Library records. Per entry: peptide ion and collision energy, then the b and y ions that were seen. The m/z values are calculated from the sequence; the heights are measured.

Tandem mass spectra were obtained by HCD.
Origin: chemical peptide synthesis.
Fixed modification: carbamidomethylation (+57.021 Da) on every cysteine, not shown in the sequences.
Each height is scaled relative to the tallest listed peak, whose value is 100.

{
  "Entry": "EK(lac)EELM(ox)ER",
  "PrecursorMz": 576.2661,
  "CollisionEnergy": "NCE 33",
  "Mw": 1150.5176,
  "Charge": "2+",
  "ms2": [[175.119, 52, "y1"], [304.162, 17, "y2"], [330.166, 19, "b2"], [351.171, 4, "b5 2+"], [451.197, 34, "y3"], [459.209, 3, "b3"], [564.281, 35, "y4"], [693.324, 55, "y5"], [822.366, 100, "y6"], [1022.482, 5, "y7"]]
}

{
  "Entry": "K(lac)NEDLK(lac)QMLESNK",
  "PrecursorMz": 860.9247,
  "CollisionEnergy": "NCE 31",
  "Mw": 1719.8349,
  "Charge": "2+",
  "ms2": [[147.113, 80, "y1"], [261.156, 34, "y2"], [315.166, 100, "b2"], [348.188, 77, "y3"], [444.209, 67, "b3"], [477.230, 50, "y4"], [500.751, 4, "b7 2+"], [525.268, 3, "y8 2+"], [559.236, 39, "b4"], [566.271, 5, "b8 2+"], [590.314, 45, "y5"], [639.324, 3, "y10 2+"], [672.320, 19, "b5"], [703.845, 5, "y11 2+"], [787.872, 2, "b12 2+"], [849.413, 38, "y7"], [872.436, 14, "b6"], [1000.495, 6, "b7"], [1049.530, 31, "y8"], [1131.535, 3, "b8"], [1162.614, 12, "y9"], [1244.619, 1, "b9"], [1277.641, 22, "y10"], [1406.683, 12, "y11"], [1520.726, 1, "y12"]]
}

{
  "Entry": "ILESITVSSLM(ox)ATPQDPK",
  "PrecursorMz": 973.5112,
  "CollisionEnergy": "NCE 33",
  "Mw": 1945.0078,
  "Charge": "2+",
  "ms2": [[147.113, 70, "y1"], [227.175, 44, "b2"], [244.166, 57, "y2"], [356.218, 16, "b3"], [359.193, 9, "y3"], [443.250, 13, "b4"], [584.304, 100, "y5"], [685.352, 16, "y6"], [756.389, 8, "y7"], [1103.540, 7, "y10"], [1190.572, 27, "y11"], [1289.641, 9, "y12"], [1390.688, 16, "y13"]]
}

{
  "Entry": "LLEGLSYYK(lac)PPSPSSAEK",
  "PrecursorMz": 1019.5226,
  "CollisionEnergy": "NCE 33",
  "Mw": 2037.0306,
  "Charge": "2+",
  "ms2": [[147.113, 2, "y1"], [227.175, 7, "b2"], [276.155, 2, "y2"], [356.218, 1, "b3"], [413.239, 6, "b4"], [434.225, 3, "y4"], [618.309, 18, "y6"], [705.341, 6, "y7"], [802.394, 11, "y8"], [899.447, 100, "y9"], [1099.563, 11, "y10"], [1262.626, 3, "y11"], [1425.690, 2, "y12"], [1512.722, 3, "y13"]]
}

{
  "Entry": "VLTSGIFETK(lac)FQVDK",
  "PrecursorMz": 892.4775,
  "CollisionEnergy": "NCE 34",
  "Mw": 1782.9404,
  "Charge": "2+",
  "ms2": [[147.113, 35, "y1"], [213.160, 100, "b2"], [262.140, 43, "y2"], [314.207, 24, "b3"], [361.208, 33, "y3"], [458.261, 14, "b5"], [489.267, 31, "y4"], [571.345, 6, "b6"], [636.335, 54, "y5"], [836.451, 22, "y6"], [937.499, 46, "y7"], [1066.542, 32, "y8"], [1213.610, 68, "y9"], [1383.715, 11, "y11"], [1470.747, 14, "y12"]]
}

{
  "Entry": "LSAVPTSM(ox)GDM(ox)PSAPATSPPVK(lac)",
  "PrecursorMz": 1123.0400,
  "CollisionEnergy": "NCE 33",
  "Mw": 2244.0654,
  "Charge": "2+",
  "ms2": [[201.123, 5, "b2"], [272.160, 3, "b3"], [371.229, 6, "b4"], [468.282, 3, "b5"], [1123.599, 100, "y11"]]
}

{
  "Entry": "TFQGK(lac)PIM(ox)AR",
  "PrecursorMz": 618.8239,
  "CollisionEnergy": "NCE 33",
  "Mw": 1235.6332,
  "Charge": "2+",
  "ms2": [[175.119, 11, "y1"], [246.156, 5, "y2"], [249.123, 17, "b2"], [302.168, 9, "y5 2+"], [377.182, 6, "b3"], [393.191, 7, "y3"], [402.226, 2, "y6 2+"], [434.203, 4, "b4"], [494.766, 2, "y8 2+"], [506.276, 5, "y4"], [603.328, 100, "y5"], [634.320, 2, "b5"], [803.444, 8, "y6"], [860.466, 52, "y7"], [988.524, 24, "y8"], [991.492, 1, "b8"], [1135.593, 1, "y9"]]
}

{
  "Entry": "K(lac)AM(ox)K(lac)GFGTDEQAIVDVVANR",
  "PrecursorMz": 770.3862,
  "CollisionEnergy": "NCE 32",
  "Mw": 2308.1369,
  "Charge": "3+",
  "ms2": [[175.119, 32, "y1"], [272.160, 20, "b2"], [279.672, 2, "y5 2+"], [289.162, 10, "y2"], [337.185, 1, "y6 2+"], [360.199, 33, "y3"], [412.205, 11, "b6 2+"], [419.196, 14, "b3"], [440.715, 5, "b7 2+"], [459.267, 35, "y4"], [491.239, 3, "b8 2+"], [548.753, 7, "b9 2+"], [558.336, 41, "y5"], [613.274, 4, "b10 2+"], [619.312, 24, "b4"], [673.363, 75, "y6"], [676.333, 14, "b5"], [677.303, 14, "b11 2+"], [712.822, 28, "b12 2+"], [769.364, 1, "b13 2+"], [772.431, 100, "y7"], [823.402, 37, "b6"], [876.411, 3, "b15 2+"], [880.423, 12, "b7"], [885.515, 50, "y8"], [956.552, 40, "y9"], [981.471, 7, "b8"], [1084.611, 5, "y10"], [1096.498, 10, "b9"], [1225.541, 4, "b10"], [1328.680, 1, "y12"], [1353.599, 3, "b11"], [1424.636, 6, "b12"], [1537.720, 3, "b13"]]
}

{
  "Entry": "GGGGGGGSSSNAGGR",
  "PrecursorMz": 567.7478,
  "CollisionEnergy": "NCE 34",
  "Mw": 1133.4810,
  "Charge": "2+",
  "ms2": [[172.072, 100, "b3"], [175.119, 71, "y1"], [232.140, 11, "y2"], [289.162, 7, "y3"], [360.199, 17, "y4"], [574.222, 9, "b9"], [963.424, 44, "y12"]]
}

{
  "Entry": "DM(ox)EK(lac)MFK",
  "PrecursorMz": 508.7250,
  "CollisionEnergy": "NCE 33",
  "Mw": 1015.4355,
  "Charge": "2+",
  "ms2": [[147.113, 100, "y1"], [263.070, 19, "b2"], [294.181, 88, "y2"], [392.112, 8, "b3"], [425.222, 37, "y3"], [592.228, 11, "b4"], [625.338, 52, "y4"], [754.380, 69, "y5"], [901.416, 6, "y6"]]
}

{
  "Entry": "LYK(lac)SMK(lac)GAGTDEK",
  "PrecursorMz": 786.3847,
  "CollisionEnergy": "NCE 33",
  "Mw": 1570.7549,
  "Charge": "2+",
  "ms2": [[147.113, 8, "y1"], [276.155, 14, "y2"], [277.155, 10, "b2"], [391.182, 8, "y3"], [477.271, 26, "b3"], [492.230, 7, "y4"], [504.737, 1, "y9 2+"], [549.251, 28, "y5"], [564.303, 5, "b4"], [620.289, 16, "y6"], [648.311, 6, "y11 2+"], [648.811, 3, "b11 2+"], [677.310, 71, "y7"], [695.343, 1, "b5"], [729.843, 2, "y12 2+"], [877.426, 41, "y8"], [1008.467, 33, "y9"], [1095.499, 100, "y10"], [1295.615, 38, "y11"], [1296.614, 13, "b11"], [1458.678, 3, "y12"]]
}

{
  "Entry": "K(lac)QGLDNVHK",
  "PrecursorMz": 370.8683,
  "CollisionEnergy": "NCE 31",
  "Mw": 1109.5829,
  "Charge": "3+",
  "ms2": [[142.589, 3, "y2 2+"], [147.113, 51, "y1"], [165.095, 1, "b2 2+"], [192.124, 7, "y3 2+"], [193.605, 1, "b3 2+"], [249.145, 33, "y4 2+"], [284.172, 52, "y2"], [306.659, 16, "y5 2+"], [307.661, 1, "b5 2+"], [329.182, 49, "b2"], [363.201, 14, "y6 2+"], [364.682, 1, "b6 2+"], [383.240, 29, "y3"], [386.203, 100, "b3"], [391.711, 43, "y7 2+"], [455.741, 7, "y8 2+"], [482.746, 1, "b8 2+"], [497.283, 46, "y4"], [499.287, 44, "b4"], [612.310, 49, "y5"], [614.314, 19, "b5"], [725.394, 4, "y6"], [728.357, 9, "b6"], [782.416, 3, "y7"], [827.426, 3, "b7"]]
}

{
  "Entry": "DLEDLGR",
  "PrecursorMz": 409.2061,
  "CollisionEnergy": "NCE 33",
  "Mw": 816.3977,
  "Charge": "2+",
  "ms2": [[175.119, 33, "y1"], [229.118, 17, "b2"], [232.140, 20, "y2"], [345.224, 92, "y3"], [358.161, 2, "b3"], [460.251, 52, "y4"], [589.294, 100, "y5"]]
}